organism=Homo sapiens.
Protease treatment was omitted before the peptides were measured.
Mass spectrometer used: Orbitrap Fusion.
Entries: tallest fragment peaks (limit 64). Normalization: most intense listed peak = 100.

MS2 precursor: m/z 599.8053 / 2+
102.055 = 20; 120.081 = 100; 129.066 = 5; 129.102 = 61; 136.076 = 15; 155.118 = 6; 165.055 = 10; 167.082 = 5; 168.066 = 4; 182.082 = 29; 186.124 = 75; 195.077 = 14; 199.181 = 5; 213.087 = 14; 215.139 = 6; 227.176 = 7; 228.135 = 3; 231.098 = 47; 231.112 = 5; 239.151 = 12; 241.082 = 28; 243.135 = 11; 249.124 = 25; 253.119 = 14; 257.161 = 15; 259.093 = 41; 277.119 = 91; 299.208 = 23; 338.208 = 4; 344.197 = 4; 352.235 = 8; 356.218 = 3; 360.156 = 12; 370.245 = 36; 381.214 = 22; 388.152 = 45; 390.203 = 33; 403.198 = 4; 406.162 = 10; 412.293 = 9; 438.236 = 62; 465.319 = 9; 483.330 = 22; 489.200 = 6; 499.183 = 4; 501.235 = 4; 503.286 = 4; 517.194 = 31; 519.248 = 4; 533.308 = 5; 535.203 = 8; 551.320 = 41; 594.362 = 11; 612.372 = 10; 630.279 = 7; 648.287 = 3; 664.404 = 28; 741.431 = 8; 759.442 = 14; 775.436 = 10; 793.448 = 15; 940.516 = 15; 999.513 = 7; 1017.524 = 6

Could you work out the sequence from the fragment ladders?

Neutral precursor mass: 1197.596 Da, from m/z 599.8053 at charge 2+.

The y series is read from the C-terminus and starts from water plus a proton (19.018):
y1 182.082: +163.064 = Y
y2 253.119: +71.037 = A
y3 381.214: +128.095 = K
y4 438.236: +57.022 = G
y5 551.320: +113.084 = L/I
y6 664.404: +113.084 = L/I
y7 793.448: +129.044 = E
y8 940.516: +147.068 = F
The last y ion falls 258.09 short of MH+, which corresponds to maybe E + E

b ions, from the N-terminus, starting at a proton (1.007):
b2 259.093: +258.086 = maybe E + E
b3 406.162: +147.069 = F
b4 535.203: +129.041 = E
b5 648.287: +113.084 = L/I
b 1017.524: +369.237 = a gap, not read here
From the last b ion to the whole peptide (MH+ - H2O): 163.07 = Y

That gives <gap 258.086>FELLGKAY; these steps do not settle the rest. L is written for L/I.

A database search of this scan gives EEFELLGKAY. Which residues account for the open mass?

258.086 Da is EE, whose residues add up to 258.085.
Whole peptide: calculated 1197.592 Da, measured 1197.596.

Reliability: 0.99
Ion assignments:
102.055 a1
120.081 imm F
136.076 imm Y
182.082 y1
186.124 GK internal
199.181 LL-CO internal
215.139 EL-CO internal
227.176 LL internal
231.098 a2
241.082 b2-H2O
243.135 EL internal
249.124 EF-CO internal
253.119 y2
257.161 GKA internal
259.093 b2
277.119 EF internal
299.208 LGK internal
338.208 ELL-H2O internal
356.218 ELL internal
370.245 LGKA internal
381.214 y3
388.152 b3-H2O
390.203 FEL internal
406.162 b3
412.293 LLGK internal
438.236 y4
503.286 FELL internal
517.194 b4-H2O
519.248 EFEL internal
535.203 b4
551.320 y5
630.279 b5-H2O
648.287 b5
664.404 y6
775.436 y7-H2O
793.448 y7
940.516 y8
999.513 b9-H2O
1017.524 b9